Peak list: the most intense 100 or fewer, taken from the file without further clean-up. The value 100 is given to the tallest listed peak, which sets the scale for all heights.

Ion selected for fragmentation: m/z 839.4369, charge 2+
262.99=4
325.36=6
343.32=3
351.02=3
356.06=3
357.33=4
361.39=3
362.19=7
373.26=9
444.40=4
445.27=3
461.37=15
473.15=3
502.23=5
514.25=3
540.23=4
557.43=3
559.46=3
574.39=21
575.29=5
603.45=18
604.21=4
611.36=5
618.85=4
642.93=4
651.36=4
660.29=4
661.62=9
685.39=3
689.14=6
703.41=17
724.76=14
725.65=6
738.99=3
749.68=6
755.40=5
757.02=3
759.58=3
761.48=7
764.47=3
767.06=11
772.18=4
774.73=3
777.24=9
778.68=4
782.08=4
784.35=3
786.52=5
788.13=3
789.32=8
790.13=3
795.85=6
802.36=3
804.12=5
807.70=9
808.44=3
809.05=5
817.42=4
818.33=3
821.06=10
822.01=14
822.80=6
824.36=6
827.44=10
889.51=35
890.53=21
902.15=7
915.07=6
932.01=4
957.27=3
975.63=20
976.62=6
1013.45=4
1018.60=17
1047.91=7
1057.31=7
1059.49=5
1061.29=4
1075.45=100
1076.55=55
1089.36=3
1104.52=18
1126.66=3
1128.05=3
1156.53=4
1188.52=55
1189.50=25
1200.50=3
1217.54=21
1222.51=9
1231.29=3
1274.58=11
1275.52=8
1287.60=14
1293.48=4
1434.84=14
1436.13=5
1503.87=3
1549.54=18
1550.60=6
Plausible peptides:
* KDFVIGEWEIGTQR	confident, 99%
Modified residues: none
Molecular formula: C76H116N20O23
Share of listed intensity explained: 61%
Bonds covered: 12 of 13
Protein's organism: Trypanosoma brucei
Observed mass: 1676.859 Da
Identified fragments: 373.26 b3-H2O; 461.37 y4; 473.15 b4-NH3; 557.43 y5-NH3; 574.39 y5; 603.45 b5; 660.29 b6; 685.39 y6-H2O; 703.41 y6; 789.32 b7; 790.13 b7 M+1; 889.51 y7; 890.53 y7 M+1; 975.63 b8; 976.62 b8 M+1; 1018.60 y8; 1075.45 y9; 1076.55 y9 M+1; 1104.52 b9; 1188.52 y10; 1189.50 y10 M+1; 1217.54 b10; 1274.58 b11; 1275.52 b11 M+1; 1287.60 y11; 1434.84 y12; 1503.87 b13; 1549.54 y13; 1550.60 y13 M+1

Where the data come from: Taxon: Trypanosoma brucei. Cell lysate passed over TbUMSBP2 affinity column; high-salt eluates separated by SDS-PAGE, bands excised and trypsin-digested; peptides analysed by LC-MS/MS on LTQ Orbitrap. The digesting enzyme was trypsin. Recorded with CID fragmentation (instrument: LTQ Orbitrap). The fragment scans are low resolution (about ±0.5 m/z).